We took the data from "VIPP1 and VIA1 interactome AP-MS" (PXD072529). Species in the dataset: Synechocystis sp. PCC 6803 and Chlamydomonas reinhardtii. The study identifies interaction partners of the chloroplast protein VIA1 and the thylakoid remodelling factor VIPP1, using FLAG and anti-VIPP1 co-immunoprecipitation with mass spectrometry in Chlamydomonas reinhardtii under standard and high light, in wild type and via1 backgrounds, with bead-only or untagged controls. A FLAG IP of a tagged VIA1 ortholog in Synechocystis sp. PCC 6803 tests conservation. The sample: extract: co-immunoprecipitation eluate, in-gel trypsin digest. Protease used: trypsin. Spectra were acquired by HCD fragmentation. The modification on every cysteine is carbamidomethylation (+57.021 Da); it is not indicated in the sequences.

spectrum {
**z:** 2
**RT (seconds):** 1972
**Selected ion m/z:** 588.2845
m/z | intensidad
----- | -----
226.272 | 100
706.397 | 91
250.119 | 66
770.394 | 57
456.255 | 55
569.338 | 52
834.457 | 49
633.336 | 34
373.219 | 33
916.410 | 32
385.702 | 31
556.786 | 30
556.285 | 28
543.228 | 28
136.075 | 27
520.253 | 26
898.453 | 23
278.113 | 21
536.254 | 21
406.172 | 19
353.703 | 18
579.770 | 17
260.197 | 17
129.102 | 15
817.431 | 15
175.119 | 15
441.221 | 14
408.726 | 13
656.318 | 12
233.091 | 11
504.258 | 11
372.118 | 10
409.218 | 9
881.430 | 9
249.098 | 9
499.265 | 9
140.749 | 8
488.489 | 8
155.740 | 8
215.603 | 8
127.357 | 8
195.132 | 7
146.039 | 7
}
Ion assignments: 136.075: imm(Y) | 175.119: y(1) | 250.119: a(2) | 278.113: b(2) | 353.703: y(6)-CH4SO 2+ | 373.219: y(3) | 385.702: y(6) 2+ | 406.172: b(3) | 441.221: y(7)-NH3 2+ | 456.255: y(4)-CH4SO | 520.253: y(4) | 543.228: b(4) | 556.285: precursor-CH4SO 2+ | 556.786: precursor-CH4SO 2+ isotope | 569.338: y(5)-CH4SO | 579.770: precursor-NH3 2+ | 633.336: y(5) | 656.318: b(5) | 706.397: y(6)-CH4SO | 770.394: y(6) | 834.457: y(7)-CH4SO | 881.430: y(7)-NH3 | 898.453: y(7)
Assignment: NYQHIM(+15.99)PTR (confidence 99%)
Modified residues: oxidation on M6
Chemical formula: C50H78N16O15S
Backbone bonds with an ion: 6 of 8
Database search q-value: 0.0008
Source protein: 60S ribosomal protein L27 (CHLRE_17g701650v5, A8IQC1)
Taxon: Chlamydomonas reinhardtii
Measured neutral mass: 1174.554 Da
Cleavage: one end was not made by the enzyme
Residues whose order the peaks leave open: N1-Y2, P7-T8